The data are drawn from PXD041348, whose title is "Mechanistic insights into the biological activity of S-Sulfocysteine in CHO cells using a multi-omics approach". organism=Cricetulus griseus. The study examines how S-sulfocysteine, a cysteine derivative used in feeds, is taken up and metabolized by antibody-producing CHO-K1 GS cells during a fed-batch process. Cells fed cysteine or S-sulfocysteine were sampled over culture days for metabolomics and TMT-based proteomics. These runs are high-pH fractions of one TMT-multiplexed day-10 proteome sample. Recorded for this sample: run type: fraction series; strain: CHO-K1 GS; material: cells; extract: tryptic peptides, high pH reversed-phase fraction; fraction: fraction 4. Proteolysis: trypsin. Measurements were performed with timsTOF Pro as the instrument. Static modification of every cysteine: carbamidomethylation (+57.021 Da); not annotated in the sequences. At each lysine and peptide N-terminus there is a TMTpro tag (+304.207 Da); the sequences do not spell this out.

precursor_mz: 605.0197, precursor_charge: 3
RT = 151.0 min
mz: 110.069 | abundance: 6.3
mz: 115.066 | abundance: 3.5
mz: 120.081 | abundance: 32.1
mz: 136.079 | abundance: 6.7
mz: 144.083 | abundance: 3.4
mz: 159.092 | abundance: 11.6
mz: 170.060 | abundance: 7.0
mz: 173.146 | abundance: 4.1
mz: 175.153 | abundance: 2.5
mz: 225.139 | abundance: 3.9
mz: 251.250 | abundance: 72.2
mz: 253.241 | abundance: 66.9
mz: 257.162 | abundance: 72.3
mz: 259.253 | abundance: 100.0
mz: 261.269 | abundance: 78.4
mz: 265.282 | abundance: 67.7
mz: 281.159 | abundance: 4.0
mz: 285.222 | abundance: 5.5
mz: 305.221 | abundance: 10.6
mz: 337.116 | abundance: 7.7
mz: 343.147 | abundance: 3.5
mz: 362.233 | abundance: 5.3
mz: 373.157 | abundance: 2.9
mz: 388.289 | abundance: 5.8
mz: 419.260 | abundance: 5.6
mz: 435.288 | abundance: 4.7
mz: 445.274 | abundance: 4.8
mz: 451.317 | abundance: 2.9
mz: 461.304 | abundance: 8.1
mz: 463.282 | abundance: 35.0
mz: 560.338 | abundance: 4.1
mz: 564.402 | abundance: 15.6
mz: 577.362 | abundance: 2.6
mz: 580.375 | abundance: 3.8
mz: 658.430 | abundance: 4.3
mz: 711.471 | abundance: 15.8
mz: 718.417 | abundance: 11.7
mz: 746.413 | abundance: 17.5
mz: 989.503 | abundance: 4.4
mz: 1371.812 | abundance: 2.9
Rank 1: GTPWEGGLFKL [0.99]
Modified residues: only the fixed ones; Calculated mass: 1812.0431 Da; Intensity explained: 22%; Neutral mass: 1812.037 Da; Termini: one end was not made by the enzyme; Residues whose order the peaks leave open: E5-G7, K10-L11
Peaks accounted for: 120.08 [imm. F], 159.09 [imm. W], 362.23 [b1], 435.29 [a2], 445.27 [b2-H2O], 463.28 [b2], 560.34 [b3], 564.40 [y2], 711.47 [y3], 718.42 [a4], 746.41 [b4], 989.50 [b7]